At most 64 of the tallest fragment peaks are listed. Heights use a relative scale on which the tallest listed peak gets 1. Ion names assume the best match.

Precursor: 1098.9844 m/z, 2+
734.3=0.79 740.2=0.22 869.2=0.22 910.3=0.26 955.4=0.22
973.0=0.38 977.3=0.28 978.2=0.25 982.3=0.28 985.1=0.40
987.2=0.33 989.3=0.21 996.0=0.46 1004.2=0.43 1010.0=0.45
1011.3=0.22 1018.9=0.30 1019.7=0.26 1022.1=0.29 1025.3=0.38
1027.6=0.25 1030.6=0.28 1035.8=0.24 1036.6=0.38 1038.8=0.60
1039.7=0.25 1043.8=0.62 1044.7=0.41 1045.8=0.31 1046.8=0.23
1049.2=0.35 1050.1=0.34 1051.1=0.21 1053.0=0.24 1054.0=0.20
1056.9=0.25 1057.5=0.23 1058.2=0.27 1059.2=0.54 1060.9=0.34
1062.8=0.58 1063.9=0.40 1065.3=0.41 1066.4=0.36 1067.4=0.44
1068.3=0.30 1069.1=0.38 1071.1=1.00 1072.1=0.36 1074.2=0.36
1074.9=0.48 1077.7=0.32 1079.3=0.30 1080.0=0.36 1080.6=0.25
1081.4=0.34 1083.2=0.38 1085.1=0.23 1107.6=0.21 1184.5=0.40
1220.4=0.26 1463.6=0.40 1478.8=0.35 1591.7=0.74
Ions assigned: none made
Likeliest peptide: unidentified
Measured neutral mass: 2195.954 Da

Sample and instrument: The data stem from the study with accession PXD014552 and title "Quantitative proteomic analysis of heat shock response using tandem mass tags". The specimen is from Saccharomyces cerevisiae. Reduction (TCEP), alkylation (iodoacetamide), chloroform-methanol cleanup, trypsin digestion, Sep-Pak desalting, TMT 2-plex labelling, basic-pH C18 fractionation into super-fractions, nano-LC C18 on Orbitrap Fusion/Lumos with CID MS2 ion trap and SPS-HCD MS3 (multinotch). The fragment scans are low resolution (about ±0.5 m/z).